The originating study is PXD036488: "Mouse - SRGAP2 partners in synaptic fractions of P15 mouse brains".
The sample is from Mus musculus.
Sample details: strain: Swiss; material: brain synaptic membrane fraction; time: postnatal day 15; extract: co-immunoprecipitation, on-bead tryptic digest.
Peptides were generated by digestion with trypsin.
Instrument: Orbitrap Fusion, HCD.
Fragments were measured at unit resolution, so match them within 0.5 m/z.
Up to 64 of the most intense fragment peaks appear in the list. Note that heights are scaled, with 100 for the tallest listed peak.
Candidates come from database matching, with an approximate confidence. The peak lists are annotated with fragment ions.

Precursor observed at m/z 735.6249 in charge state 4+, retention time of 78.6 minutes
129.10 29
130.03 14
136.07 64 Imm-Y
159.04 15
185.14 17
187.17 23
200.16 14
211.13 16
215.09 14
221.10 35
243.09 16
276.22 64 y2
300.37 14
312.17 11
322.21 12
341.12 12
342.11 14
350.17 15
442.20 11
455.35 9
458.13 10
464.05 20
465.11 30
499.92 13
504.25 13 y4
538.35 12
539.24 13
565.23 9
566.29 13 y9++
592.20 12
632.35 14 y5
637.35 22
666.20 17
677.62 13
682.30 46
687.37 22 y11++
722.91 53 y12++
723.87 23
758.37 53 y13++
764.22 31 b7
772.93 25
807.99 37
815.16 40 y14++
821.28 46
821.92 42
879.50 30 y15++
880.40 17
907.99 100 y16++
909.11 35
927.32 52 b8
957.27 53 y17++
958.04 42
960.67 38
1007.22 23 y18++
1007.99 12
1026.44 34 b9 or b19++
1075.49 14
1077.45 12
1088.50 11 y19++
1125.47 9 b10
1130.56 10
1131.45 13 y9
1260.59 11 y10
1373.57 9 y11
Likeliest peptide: GFKDTSQYVVGELAALENEQKQIDTR (prob. 99%)
Modified residues: none
Formula: C127H203N35O45
Monoisotopic mass: 2938.4672 Da
Backbone bonds with an ion: 14 of 25
Protein match: EH domain-binding protein 1 (Ehbp1, Q69ZW3)
Organism: Mus musculus
Precursor neutral mass: 2938.470 Da